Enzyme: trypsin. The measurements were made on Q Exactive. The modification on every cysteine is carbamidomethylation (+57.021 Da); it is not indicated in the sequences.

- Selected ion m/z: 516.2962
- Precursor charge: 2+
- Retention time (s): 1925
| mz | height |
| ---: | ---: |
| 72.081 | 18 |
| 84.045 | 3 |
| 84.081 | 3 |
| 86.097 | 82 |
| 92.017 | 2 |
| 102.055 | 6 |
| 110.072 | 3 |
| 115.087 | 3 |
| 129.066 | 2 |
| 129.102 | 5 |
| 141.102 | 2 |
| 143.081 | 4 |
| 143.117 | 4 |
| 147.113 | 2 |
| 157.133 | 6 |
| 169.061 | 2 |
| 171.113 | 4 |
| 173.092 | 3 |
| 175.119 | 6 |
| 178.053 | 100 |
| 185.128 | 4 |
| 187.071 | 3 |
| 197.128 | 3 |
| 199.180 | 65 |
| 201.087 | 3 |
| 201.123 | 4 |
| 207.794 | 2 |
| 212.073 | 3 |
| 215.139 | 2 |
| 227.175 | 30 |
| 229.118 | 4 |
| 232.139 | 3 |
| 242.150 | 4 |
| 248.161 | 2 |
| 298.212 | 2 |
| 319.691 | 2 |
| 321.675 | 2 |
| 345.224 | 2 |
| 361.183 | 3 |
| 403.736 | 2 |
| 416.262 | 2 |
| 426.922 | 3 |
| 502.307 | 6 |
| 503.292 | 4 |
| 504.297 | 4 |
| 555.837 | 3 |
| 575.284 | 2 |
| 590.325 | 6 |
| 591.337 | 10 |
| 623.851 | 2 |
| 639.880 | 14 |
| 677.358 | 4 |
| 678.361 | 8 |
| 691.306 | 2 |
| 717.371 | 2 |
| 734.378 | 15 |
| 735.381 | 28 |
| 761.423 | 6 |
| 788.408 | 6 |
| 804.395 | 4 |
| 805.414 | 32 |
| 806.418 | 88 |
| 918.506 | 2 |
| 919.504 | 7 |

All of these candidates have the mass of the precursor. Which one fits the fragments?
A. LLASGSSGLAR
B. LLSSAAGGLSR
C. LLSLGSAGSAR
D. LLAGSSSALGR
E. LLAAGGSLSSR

D
Matched b and y ions by option: 9 for A, 4 for B, 4 for C, 12 for D and 6 for E.

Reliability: 0.99
Labelled peaks: L/I immonium at 86.097 | a2+ at 199.180 | y9+ at 805.414 | b2+ at 227.175 | y8+ at 734.378 | y6+ at 590.325 | y1+ at 175.119 | int(LAG) at 242.150 | y7+ at 677.358 | y5+ at 503.292 | y2+ at 232.139 | b3+ at 298.212 | y4+ at 416.262 | y10+ at 918.506 | y3+ at 345.224